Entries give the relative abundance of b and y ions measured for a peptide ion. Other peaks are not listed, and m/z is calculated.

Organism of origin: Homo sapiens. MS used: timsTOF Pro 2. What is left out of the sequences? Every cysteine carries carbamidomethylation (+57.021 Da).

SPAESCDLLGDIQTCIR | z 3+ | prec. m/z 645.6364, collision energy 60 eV
    185.092[10000] b2
    256.129[8174] b3
    339.174[1827] y5^2+
    385.172[7500] b4
    448.234[4231] y3
    549.281[7979] y4
    632.234[6440] b6
    677.340[2788] y5
    747.261[3845] b7
    790.424[6924] y6
    860.345[5771] b8
    905.451[3364] y7
    962.472[9424] y8
    973.430[3845] b9

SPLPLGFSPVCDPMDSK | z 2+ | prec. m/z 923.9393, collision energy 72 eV
    234.145[3862] y2
    298.176[5864] b3
    349.172[3999] y3
    395.229[3518] b4
    480.212[4966] y4
    508.313[5586] b5
    565.334[4690] b6
    577.265[10000] y5
    692.292[2345] y6
    712.403[3931] b7
    799.435[3794] b8
    852.323[4414] y7
    951.391[2345] y8
    1048.444[5381] y9
    1135.476[2896] y10
    1270.614[3931] b12
    1282.544[4966] y11
    1339.566[3655] y12
    1452.650[621] y13
    1549.703[1310] y14
    1662.787[3447] y15

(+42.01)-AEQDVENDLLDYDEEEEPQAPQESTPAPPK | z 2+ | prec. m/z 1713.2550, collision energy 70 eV
    147.113[5181] y1
    341.218[10000] y3
    486.183[6387] b4
    509.308[8555] y5
    585.251[2771] b5
    697.388[7593] y7
    714.294[3374] b6
    943.364[3977] b8
    1051.542[3977] y10
    1056.448[4458] b9
    1122.579[8433] y11
    1169.532[5542] b10
    1347.690[5181] y13
    1734.818[4216] y16
    1978.888[1205] y18

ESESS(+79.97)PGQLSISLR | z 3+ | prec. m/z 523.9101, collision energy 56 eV
    175.119[3655] y1
    217.082[2269] b2
    288.179[2269] y5^2+
    288.203[2942] y2
    375.235[4453] y3
    437.261[2522] y8^2+
    488.319[10000] y4
    569.287[1848] y10^2+

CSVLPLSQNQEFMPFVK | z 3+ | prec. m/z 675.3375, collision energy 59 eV
    197.128[1626] y3^2+
    246.181[8701] y2
    248.070[4634] b2
    347.138[3901] b3
    393.250[6992] y3
    460.222[2847] b4
    490.302[10000] y4
    557.275[6016] b5
    621.343[4634] y5
    768.411[2520] y6
    897.454[4390] y7
    1025.512[1626] y8

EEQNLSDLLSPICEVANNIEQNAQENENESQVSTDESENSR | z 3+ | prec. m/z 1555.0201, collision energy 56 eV
    376.194[10000] y3
    592.269[2284] y5
    929.421[1654] b8
    1024.418[2993] y9
    1129.537[2441] b10
    1251.545[1890] y11
    1338.577[4568] y12
    1339.674[3938] b12
    1628.747[4094] b14
    1798.853[1890] b16
    1912.896[3542] b17

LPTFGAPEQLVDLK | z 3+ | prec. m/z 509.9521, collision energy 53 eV
    260.197[8813] y2
    312.192[5942] b3
    358.221[3267] y6^2+
    375.224[8218] y3
    474.292[10000] y4
    516.282[3169] b5
    587.319[6929] b6
    587.376[5249] y5
    715.435[4355] y6
    813.414[7920] b8
    941.530[4951] y8

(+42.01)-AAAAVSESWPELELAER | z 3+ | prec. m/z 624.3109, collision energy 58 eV
    185.092[4534] b2
    256.129[10000] b3
    304.162[3372] y2
    327.166[7676] b4
    375.199[2559] y3
    426.235[3372] b5
    430.230[3140] y7^2+
    478.756[2849] y8^2+
    488.283[4011] y4
    617.325[581] y5
    730.409[1628] y6
    859.452[3022] y7
    956.505[3721] y8
    1142.584[2500] y9
    1229.616[640] y10
    1445.691[1686] y12

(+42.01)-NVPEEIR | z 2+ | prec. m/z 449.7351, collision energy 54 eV
    175.119[6743] y1
    288.203[10000] y2
    353.182[4729] b3
    417.246[8994] y3
    482.225[4187] b4
    546.288[3877] y4
    611.267[698] b5

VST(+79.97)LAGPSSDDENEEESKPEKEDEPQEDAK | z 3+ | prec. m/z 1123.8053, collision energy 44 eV
    147.113[10000] y1
    187.108[6724] b2
    333.177[7061] y3
    590.278[4370] y5
    687.331[7563] y6
    707.820[5210] y12^2+
    816.373[4790] y7
    879.905[3696] y15^2+
    931.400[1765] y8
    1060.443[4202] y9
    1065.969[3362] y18^2+
    1188.004[6221] y20^2+
    1188.538[2185] y10
    1239.478[4790] b12
    1409.587[3950] y25^2+
    1414.633[4285] y12
    1542.728[3110] y13
    1629.760[1597] y14
    1887.845[3025] y16

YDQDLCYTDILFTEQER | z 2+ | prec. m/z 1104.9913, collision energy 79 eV
    279.098[10000] b2
    304.162[3601] y2
    407.156[4800] b3
    432.220[5200] y3
    522.183[9800] b4
    561.263[3999] y4
    635.267[5400] b5
    662.310[6602] y5
    795.298[4800] b6
    809.379[3899] y6
    922.463[7598] y7
    958.361[900] b7
    1035.547[5898] y8
    1059.409[3201] b8
    1150.574[3899] y9
    1174.436[5400] b9
    1251.622[4900] y10
    1287.520[6001] b10
    1400.604[3501] b11
    1414.685[3401] y11
    1547.672[3701] b12
    1574.716[4099] y12
    1687.800[6401] y13
    1802.827[4800] y14

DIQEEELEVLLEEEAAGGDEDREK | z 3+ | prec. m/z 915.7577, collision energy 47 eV
    147.113[5835] y1
    229.118[5479] b2
    276.155[4285] y2
    357.177[5239] b3
    432.257[10000] y3
    453.202[6904] y8^2+
    524.239[7261] y10^2+
    547.283[5713] y4
    676.326[3215] y5
    744.305[5117] b6
    791.353[5000] y6
    905.396[4167] y8
    976.433[4761] y9
    986.431[4167] b8
    1047.470[6904] y10
    1130.527[8691] y20^2+
    1176.513[4404] y11
    1305.555[7500] y12
    1434.598[2620] y13
    1547.682[4761] y14
    1660.766[2142] y15
    1759.834[7021] y16